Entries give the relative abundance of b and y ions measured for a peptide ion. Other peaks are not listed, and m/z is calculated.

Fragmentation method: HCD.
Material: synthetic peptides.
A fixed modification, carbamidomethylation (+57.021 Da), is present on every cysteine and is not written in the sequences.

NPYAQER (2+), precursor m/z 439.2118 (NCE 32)
175.119 183 y1
212.103 75 b2
304.162 95 y2
382.190 469 y6^2
432.220 347 y3
503.257 999 y4
666.321 538 y5

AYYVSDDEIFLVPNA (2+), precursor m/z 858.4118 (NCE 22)
204.098 34 y2
301.151 999 y3
398.171 29 b3
400.219 91 y4
660.372 37 y6
1056.452 60 b9
1203.520 78 b10
1316.604 123 b11
1415.673 107 b12

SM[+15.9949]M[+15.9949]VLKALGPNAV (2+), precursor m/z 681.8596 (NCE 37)
118.086 145 y1
189.123 230 y2
235.075 999 b2
303.166 35 y3
382.110 797 b3
400.219 292 y4
457.241 202 y5
481.179 548 b4
570.325 97 y6
594.263 262 b5
623.320 38 b12^2
641.362 63 y7
769.457 156 y8
793.395 125 b7
882.541 157 y9
906.479 108 b8
963.500 126 b9
981.609 49 y10
1128.645 33 y11

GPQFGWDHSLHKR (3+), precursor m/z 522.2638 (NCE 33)
155.081 546 b2
175.119 396 y1
283.140 227 b3
303.214 116 y2
320.698 45 y5^2
389.228 328 y6^2
440.273 146 y3
446.741 174 y7^2
539.781 189 y8^2
553.357 123 y4
568.291 770 y9^2
631.789 31 b11^2
640.389 297 y5
641.826 999 y10^2
705.855 194 y11^2
777.448 227 y6
892.475 115 y7
1135.576 48 y9

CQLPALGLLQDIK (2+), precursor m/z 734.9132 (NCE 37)
147.113 48 y1
260.197 83 y2
289.096 999 b2
375.224 52 y3
402.181 215 b3
503.282 100 y4
534.327 24 y10^2
570.270 11 b5
616.366 117 y5
729.451 34 y6
740.376 7 b7
786.472 152 y7
899.556 83 y8
970.593 60 y9
1067.646 362 y10
1180.730 44 y11

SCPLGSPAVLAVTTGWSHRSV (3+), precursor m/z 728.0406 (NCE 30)
205.118 138 y2
248.070 963 b2
465.233 109 y8^2
498.278 239 y4
515.757 113 y9^2
565.291 224 y10^2
585.310 271 y5
657.352 259 y12^2
771.390 144 y6
790.931 651 y15^2
828.411 634 y7
834.447 129 y16^2
862.958 540 y17^2
911.451 141 b18^2
919.500 224 y18^2
929.459 469 y8
968.026 999 y19^2
982.503 112 b10
1030.506 977 y9
1129.575 577 y10
1200.612 687 y11
1313.696 449 y12
1580.854 193 y15

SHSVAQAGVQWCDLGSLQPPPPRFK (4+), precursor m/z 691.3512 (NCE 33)
147.113 294 y1
225.098 146 b2
294.181 82 y2
312.130 127 b3
371.224 122 y6^2
411.199 80 b4
419.750 314 y7^2
482.236 89 b5
610.294 182 b6
644.388 182 y5
681.331 121 b7
738.353 388 b8
741.441 257 y6
806.419 255 y14^2
837.421 269 b9
838.493 999 y7
892.455 250 y24^3
899.459 261 y15^2
963.488 140 y16^2
965.480 181 b10

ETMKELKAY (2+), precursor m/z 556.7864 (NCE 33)
182.081 999 y1
231.098 276 b2
253.118 742 y2
376.221 146 y6^2
381.213 365 y3
441.741 214 y7^2
466.250 316 b8^2
490.233 89 b4
492.265 257 y8^2
494.297 171 y4
619.276 230 b5
623.340 239 y5
732.360 313 b6
751.435 436 y6
860.455 114 b7
882.475 252 y7
931.492 126 b8
983.523 43 y8

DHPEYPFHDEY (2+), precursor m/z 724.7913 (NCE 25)
182.081 10 y1
253.093 999 b2
311.124 5 y2
350.146 14 b3
370.156 2 b6^2
426.151 15 y3
443.690 4 b7^2
479.188 34 b4
485.701 2 y7^2
512.220 70 b8^2
563.210 84 y4
569.733 134 b9^2
598.748 151 y9^2
634.254 249 b10^2
642.252 76 b5
667.278 74 y10^2
710.278 10 y5
739.305 6 b6
807.331 147 y6
886.373 124 b7
970.394 78 y7
1023.432 31 b8
1099.437 20 y8
1138.459 13 b9
1196.490 673 y9
1267.501 2 b10